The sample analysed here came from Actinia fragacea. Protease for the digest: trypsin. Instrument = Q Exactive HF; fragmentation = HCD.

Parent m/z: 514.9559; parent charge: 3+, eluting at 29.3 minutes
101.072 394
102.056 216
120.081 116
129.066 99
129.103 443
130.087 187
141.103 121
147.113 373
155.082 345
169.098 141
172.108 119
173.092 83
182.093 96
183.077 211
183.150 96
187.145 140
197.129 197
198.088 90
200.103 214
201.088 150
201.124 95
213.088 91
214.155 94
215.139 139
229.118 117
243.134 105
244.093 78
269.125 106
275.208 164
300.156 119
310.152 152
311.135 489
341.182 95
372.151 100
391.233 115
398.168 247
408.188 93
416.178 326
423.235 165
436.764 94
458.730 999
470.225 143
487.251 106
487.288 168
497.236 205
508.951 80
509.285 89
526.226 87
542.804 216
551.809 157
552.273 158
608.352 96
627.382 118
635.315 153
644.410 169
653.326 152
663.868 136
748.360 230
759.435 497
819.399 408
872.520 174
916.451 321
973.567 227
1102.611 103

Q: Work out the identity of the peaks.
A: 101.072: a1, 102.056: imm(E), 129.103: y1-H2O, 130.087: y1-NH3, 147.113: y1, 172.108: a2, 182.093: b2-H2O, 183.077: b2-NH3, 187.145: int TL-CO, 197.129: int TL-H2O, 200.103: b2, 201.124: int LD-CO, 215.139: int TL, 229.118: int LD, 243.134: int IE, 244.093: int DQ, 275.208: y2, 310.152: b3-H2O, 311.135: b3-NH3, 372.151: int DQQ, 423.235: b4-H2O, 436.764: y7(2+), 487.288: y8(2+), 508.951: parent-H2O(3+), 509.285: parent-H2O(3+) M+1, 542.804: y9-H2O(2+), 551.809: y9(2+), 552.273: b5-H2O, 608.352: y10(2+), 627.382: y5-NH3, 644.410: y5, 653.326: b6-H2O, 663.868: y11-NH3(2+), 759.435: y6, 872.520: y7, 973.567: y8, 1102.611: y9

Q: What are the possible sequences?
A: QAQIETLDQQLKK (0.99)
Probably co-isolated: IPANENPFK (2+, m/z 515.27): 391.233: y3, 748.360: y6, 819.399: y7, 916.451: y8